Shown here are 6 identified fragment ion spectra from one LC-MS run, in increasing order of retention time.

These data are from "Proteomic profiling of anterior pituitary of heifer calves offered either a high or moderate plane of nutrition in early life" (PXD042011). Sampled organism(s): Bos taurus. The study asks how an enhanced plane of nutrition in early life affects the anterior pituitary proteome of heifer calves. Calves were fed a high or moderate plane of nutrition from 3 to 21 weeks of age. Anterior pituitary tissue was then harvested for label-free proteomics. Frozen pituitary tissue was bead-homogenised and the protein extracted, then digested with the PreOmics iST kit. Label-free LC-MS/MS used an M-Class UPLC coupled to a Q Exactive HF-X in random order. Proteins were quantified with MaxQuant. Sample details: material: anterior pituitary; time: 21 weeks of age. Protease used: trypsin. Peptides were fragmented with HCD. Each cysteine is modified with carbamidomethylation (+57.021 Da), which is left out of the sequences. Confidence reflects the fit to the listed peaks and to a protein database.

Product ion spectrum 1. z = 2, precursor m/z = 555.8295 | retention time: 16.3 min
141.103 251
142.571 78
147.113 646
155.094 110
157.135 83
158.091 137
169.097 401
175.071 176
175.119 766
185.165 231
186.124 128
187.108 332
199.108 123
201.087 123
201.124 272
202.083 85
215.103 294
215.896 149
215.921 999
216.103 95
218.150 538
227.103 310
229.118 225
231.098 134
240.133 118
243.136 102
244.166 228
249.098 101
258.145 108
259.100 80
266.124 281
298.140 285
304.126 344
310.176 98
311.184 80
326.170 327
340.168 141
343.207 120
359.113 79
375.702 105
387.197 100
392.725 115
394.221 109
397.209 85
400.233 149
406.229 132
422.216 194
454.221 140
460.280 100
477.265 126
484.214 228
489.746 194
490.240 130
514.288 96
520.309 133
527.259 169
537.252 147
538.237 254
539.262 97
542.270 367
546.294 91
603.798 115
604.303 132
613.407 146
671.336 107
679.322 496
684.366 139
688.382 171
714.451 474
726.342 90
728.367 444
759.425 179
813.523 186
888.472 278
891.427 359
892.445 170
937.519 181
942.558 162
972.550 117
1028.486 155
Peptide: APEVTIQKPK [confident, 99%]
Explained intensity: 18%; Bonds covered: 7 of 9
Marked peaks:
  147.113 y1
  244.166 y2
  613.407 y5
  714.451 y6
  813.523 y7
  942.558 y8
  520.309 y9^2+
  169.097 b2
  298.140 b3
  397.209 b4
  141.103 a2
Looks chimeric with: ERQQHVEAVELEAK/3 at m/z 555.96, with y2 218.150, y4 460.280, b4 542.270, y7 759.425, y8 888.472

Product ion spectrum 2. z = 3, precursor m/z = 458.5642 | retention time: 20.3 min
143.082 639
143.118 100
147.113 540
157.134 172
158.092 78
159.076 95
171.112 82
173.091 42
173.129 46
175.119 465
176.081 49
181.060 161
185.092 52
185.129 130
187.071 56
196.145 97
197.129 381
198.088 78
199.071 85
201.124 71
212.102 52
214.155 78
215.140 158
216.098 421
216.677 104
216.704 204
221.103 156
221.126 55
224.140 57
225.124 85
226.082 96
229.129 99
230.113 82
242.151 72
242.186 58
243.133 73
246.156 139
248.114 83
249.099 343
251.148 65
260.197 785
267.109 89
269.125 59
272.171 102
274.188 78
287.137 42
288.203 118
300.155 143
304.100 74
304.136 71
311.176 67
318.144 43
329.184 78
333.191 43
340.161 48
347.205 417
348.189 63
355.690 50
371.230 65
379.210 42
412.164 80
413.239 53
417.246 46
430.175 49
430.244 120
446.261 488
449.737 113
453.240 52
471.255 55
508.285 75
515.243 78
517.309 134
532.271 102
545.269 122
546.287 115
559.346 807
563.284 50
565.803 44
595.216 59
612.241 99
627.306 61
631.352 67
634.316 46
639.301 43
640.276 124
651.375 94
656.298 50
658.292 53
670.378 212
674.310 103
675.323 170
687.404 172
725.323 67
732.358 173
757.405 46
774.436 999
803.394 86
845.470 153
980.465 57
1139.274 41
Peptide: ENDDRLNGLTAR [confident, 99%]
Explained intensity: 16%; Bonds covered: 7 of 11
Marked peaks:
  175.119 y1
  246.156 y2
  347.205 y3
  517.309 y5
  631.352 y6
  508.285 y9^2+
  565.803 y10^2+
  158.092 y1-17
  229.129 y2-17
  226.082 b2-18
  612.241 b5-18
  725.323 b6-18
  216.098 a2
Looks chimeric with: AASQLGELK/2 at m/z 458.76, with b2 143.082, y1 147.113, b3 230.113, y2 260.197, y4 446.261, b5 471.255, y5 559.346, y6 687.404, y7 774.436, y8 845.470

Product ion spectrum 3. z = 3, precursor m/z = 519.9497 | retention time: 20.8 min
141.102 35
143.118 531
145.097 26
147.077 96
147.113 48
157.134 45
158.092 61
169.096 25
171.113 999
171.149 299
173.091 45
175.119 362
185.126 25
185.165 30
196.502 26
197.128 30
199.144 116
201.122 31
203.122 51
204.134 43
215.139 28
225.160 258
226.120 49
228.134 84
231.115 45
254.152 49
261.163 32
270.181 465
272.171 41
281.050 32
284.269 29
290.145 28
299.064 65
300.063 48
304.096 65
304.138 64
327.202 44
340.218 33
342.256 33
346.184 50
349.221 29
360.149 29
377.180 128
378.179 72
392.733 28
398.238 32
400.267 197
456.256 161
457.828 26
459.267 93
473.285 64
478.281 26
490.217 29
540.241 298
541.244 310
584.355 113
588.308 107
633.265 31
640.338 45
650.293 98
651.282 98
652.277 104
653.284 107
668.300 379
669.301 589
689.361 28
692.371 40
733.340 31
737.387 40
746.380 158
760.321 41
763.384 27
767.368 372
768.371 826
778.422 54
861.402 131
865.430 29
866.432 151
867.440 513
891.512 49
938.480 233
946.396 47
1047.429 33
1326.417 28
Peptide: RALDKLDGTEINGR [probable, 90%]
Explained intensity: 13%; Bonds covered: 9 of 13
Marked peaks:
  175.119 y1
  346.184 y3
  459.267 y4
  588.308 y5
  689.361 y6
  746.380 y7
  861.402 y8
  456.256 b4
  584.355 b5
  349.221 b6^2+
  692.371 b13^2+
  158.092 y1-17
  340.218 b6-18^2+
Looks chimeric with: VAVVQYSDR/2 at m/z 518.77, with b2 171.113, b3 270.181, y2 290.145, y3 377.180, y4 540.241, y5 668.300, y6 767.368, y7 866.432

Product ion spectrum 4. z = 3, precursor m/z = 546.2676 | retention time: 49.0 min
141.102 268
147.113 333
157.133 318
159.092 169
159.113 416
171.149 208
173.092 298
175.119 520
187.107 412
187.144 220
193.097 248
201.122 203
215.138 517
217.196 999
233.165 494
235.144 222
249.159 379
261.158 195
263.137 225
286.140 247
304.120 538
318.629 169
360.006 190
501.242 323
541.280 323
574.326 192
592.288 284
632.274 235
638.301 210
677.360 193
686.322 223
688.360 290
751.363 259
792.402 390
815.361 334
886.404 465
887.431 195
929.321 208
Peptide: HSYLHLAENYFSR [confident, 99%]
Explained intensity: 17%; Bonds covered: 6 of 12
Marked peaks:
  175.119 y1
  686.322 y5
  815.361 y6
  886.404 y7
  501.242 b4
  638.301 b5

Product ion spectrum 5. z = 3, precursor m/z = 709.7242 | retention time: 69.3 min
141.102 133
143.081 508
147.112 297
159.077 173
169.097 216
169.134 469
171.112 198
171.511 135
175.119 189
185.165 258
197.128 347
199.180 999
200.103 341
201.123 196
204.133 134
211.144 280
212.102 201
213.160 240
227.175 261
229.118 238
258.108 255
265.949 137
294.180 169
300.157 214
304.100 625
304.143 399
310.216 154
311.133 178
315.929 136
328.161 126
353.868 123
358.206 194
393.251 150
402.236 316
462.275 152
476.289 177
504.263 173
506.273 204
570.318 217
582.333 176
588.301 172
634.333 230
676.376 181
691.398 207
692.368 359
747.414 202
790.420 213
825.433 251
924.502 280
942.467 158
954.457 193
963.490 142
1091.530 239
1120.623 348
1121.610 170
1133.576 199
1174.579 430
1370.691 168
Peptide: LLQAQLQAQKEELQSLMR [probable, 90%]
Explained intensity: 15%; Bonds covered: 5 of 17
Marked peaks:
  175.119 y1
  506.273 y4
  634.333 y5
  747.414 y6
  227.175 b2
  199.180 a2

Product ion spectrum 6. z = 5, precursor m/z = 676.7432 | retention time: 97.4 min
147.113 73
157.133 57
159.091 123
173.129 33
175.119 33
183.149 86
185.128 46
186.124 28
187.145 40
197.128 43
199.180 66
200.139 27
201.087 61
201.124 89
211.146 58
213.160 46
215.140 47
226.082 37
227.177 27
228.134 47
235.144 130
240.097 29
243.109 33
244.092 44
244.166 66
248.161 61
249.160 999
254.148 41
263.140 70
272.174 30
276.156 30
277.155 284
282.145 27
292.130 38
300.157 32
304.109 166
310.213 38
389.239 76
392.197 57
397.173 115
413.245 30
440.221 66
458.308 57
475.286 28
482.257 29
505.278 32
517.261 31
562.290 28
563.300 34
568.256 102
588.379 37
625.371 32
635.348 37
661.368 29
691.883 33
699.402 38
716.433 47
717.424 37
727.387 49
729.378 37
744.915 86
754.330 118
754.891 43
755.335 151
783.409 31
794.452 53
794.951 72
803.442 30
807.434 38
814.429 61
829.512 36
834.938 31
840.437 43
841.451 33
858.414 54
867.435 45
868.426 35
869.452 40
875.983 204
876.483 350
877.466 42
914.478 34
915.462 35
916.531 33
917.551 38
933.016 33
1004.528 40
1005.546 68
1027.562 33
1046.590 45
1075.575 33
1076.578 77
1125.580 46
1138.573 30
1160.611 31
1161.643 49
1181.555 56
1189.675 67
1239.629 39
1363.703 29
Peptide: EAVDLANRIEQQYQNVLTLWHESHINMK [probable, 90%]
Explained intensity: 12%; Bonds covered: 11 of 27
Marked peaks:
  147.113 y1
  392.197 y3
  505.278 y4
  729.378 y6
  858.414 y7
  1181.555 y9
  754.891 y12^2+
  201.087 b2
  300.157 b3
  869.452 b8
  1239.629 b11
  282.145 b3-18
  397.173 b4-18
  841.451 a8
  159.091 immonium W